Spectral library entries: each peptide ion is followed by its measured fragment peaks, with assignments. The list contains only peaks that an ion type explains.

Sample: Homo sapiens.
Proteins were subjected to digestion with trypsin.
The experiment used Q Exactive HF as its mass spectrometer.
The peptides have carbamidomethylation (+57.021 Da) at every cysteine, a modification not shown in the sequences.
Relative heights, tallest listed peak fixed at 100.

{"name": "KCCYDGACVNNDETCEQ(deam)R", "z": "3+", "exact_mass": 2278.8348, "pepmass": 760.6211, "productMz": [175.119,304.161,593.234,694.279,823.324,855.310,924.322,938.347,1015.336,1052.381,1166.424], "relInt": [37,20,29,90,36,72,31,72,100,71,65], "assignment": ["y(1)","y(2)","y(4)","y(5)","y(6)","b(7)","b(15)^2","y(7)","b(8)","y(8)","y(9)"]}
Confidence: near certain, 99%

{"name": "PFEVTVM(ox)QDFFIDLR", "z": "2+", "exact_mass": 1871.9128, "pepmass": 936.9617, "productMz": [175.119,201.123,217.133,245.128,288.203,330.167,374.170,403.229,445.244,473.239,556.273,574.284,655.341,810.453,907.464,1053.533,1136.567,1200.572,1235.641,1299.636,1336.688,1400.683,1499.749], "relInt": [30,18,52,57,91,13,100,20,18,31,32,18,23,26,13,35,44,41,23,27,50,46,14], "assignment": ["y(1)","int. VT","a(2)","b(2)","y(2)","int. EVT","b(3)","y(3)","a(4)","b(4)","b(5)-18","b(5)","b(6)-18","y(6)","y(7)-18","y(8)","y(9)-64","y(9)","y(10)-64","y(10)","y(11)-64","y(11)","y(12)"]}
Confidence: near certain, 99%

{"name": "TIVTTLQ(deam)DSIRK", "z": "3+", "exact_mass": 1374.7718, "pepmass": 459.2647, "productMz": [129.102,147.113,173.128,187.144,201.124,215.139,481.268,503.332,531.793,747.399,860.475,961.529], "relInt": [13,5,13,100,6,22,4,4,10,23,17,20], "assignment": ["y(1)-18","y(1)","int. VT-28","a(2)","int. VT","b(2)","y(8)^2","y(4)","y(9)^2","y(6)","y(7)","y(8)"]}
Confidence: near certain, 99%